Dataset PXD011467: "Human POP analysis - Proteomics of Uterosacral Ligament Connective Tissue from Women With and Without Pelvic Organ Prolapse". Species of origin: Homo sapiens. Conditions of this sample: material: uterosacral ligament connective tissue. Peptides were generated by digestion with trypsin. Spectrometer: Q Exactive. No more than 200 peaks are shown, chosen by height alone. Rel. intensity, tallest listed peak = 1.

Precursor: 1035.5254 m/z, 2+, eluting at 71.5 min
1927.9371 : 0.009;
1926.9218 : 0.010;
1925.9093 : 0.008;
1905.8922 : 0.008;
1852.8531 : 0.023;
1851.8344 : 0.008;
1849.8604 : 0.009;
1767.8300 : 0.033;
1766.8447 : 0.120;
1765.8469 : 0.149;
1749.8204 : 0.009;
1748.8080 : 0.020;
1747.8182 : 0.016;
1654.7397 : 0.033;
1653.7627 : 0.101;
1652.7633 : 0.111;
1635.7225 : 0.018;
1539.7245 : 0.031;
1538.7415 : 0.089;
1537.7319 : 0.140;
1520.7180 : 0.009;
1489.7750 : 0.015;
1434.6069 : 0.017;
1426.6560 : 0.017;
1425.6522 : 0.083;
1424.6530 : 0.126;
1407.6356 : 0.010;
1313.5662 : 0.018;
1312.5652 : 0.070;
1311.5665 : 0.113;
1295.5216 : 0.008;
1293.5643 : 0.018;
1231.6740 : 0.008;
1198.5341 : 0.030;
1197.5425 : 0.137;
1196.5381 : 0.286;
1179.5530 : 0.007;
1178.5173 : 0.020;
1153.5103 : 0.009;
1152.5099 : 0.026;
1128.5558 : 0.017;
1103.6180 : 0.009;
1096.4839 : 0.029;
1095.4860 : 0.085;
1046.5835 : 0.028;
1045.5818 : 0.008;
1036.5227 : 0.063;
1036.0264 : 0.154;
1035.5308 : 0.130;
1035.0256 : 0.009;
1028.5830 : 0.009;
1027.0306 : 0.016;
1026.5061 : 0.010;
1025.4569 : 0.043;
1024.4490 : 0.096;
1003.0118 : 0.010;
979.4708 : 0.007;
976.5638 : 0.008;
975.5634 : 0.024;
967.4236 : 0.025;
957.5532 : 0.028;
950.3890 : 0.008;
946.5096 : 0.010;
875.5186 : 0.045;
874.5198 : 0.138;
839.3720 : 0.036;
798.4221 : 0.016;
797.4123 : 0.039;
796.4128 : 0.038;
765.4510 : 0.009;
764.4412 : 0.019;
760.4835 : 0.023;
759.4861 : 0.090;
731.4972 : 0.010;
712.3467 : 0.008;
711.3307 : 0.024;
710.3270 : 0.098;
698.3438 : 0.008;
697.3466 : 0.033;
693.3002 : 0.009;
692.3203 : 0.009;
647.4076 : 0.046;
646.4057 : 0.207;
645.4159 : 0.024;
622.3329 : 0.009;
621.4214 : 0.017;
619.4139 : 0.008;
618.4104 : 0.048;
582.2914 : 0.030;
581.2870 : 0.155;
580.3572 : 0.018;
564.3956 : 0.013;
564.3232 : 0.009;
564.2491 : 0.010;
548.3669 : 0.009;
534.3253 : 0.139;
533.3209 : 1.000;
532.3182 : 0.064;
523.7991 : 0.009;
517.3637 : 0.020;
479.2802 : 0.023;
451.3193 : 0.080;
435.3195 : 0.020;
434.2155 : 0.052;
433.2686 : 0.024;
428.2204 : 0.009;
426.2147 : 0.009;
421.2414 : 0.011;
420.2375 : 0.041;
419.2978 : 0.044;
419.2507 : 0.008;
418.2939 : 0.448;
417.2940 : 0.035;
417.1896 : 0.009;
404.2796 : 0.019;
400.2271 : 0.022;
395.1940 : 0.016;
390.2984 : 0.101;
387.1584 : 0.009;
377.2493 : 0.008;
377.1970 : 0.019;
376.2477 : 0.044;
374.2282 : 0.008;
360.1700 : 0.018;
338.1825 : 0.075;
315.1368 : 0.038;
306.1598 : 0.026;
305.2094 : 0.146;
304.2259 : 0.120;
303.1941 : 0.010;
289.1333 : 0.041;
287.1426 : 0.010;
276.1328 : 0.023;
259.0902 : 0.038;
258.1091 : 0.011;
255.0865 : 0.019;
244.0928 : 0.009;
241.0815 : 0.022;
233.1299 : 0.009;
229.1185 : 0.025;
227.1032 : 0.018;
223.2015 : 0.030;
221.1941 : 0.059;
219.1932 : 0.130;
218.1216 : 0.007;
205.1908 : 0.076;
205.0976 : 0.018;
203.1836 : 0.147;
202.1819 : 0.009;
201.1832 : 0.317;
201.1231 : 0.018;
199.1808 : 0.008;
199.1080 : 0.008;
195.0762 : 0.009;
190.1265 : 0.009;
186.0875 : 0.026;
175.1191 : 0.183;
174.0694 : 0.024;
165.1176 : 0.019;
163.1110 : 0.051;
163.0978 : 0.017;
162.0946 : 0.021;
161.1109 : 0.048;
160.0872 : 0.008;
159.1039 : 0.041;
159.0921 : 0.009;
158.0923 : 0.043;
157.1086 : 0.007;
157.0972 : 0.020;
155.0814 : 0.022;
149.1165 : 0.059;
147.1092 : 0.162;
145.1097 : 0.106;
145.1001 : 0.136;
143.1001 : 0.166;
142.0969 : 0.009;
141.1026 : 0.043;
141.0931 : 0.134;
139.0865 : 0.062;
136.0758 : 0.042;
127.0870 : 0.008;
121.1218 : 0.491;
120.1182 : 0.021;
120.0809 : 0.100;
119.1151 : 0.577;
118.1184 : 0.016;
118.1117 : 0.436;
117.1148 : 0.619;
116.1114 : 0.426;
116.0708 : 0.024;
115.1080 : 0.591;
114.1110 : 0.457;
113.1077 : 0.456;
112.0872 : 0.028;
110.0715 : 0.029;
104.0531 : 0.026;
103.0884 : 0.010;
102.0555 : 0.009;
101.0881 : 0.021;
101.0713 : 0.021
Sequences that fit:
  (itraq8)-LDILDTAGQEEFGAMR, probability 99%
Mods: an iTRAQ 8-plex tag on the N-terminus
Chemical formula: C82[13C]7H144N23[15N]O30S
Calculated monoisotopic mass: 2069.0406 Da
Mass error: -2.1 ppm
Bonds covered: 15 of 15
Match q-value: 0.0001
Fragment assignments: 101.0713: imm(Q) | 102.0555: imm(E) | 104.0531: imm(M) | 112.0872: imm(R-NH3) | 113.1077: tag reporter | 114.1110: tag reporter | 115.1080: tag reporter | 116.1114: tag reporter | 117.1148: tag reporter | 118.1117: tag reporter | 118.1184: tag reporter | 119.1151: tag reporter | 120.1182: tag reporter | 121.1218: tag reporter | 157.1086: y1-H2O | 158.0923: y1-NH3 | 175.1191: y1 | 186.0875: internal GQ | 201.1231: internal DI-CO | 205.0976: internal FG | 229.1185: internal DI | 241.0815: internal EE-H2O | 258.1091: internal QE | 259.0902: internal EE | 276.1328: internal FGA | 289.1333: y2-NH3 | 306.1598: y2 | 360.1700: y3-NH3 | 377.1970: y3 | 390.2984: a1 | 417.1896: y4-NH3 | 418.2939: b1 | 419.2978: b1 M+1 | 434.2155: y4 | 533.3209: b2 | 534.3253: b2 M+1 | 581.2870: y5 | 582.2914: y5 M+1 | 618.4104: a3 | 619.4139: a3 M+1 | 646.4057: b3 | 647.4076: b3 M+1 | 692.3203: y6-H2O | 693.3002: y6-NH3 | 710.3270: y6 | 711.3307: y6 M+1 | 731.4972: a4 | 759.4861: b4 | 760.4835: b4 M+1 | 839.3720: y7 | 874.5198: b5 | 875.5186: b5 M+1 | 950.3890: y8-NH3 | 957.5532: b6-H2O | 967.4236: y8 | 975.5634: b6 | 976.5638: b6 M+1 | 1024.4490: y9 | 1025.4569: y9 M+1 | 1026.5061: precursor-H2O++ | 1028.5830: b7-H2O | 1035.5308: precursor++ | 1036.0264: precursor++ M+1 | 1036.5227: precursor++ M+2 | 1095.4860: y10 | 1096.4839: y10 M+1 | 1103.6180: b8 | 1178.5173: y11-H2O | 1196.5381: y11 | 1197.5425: y11 M+1 | 1231.6740: b9 | 1293.5643: y12-H2O | 1311.5665: y12 | 1312.5652: y12 M+1 | 1313.5662: y12 M+2 | 1407.6356: y13-NH3 | 1424.6530: y13 | 1425.6522: y13 M+1 | 1426.6560: y13 M+2 | 1489.7750: b11 | 1520.7180: y14-NH3 | 1537.7319: y14 | 1538.7415: y14 M+1 | 1635.7225: y15-NH3 | 1652.7633: y15 | 1653.7627: y15 M+1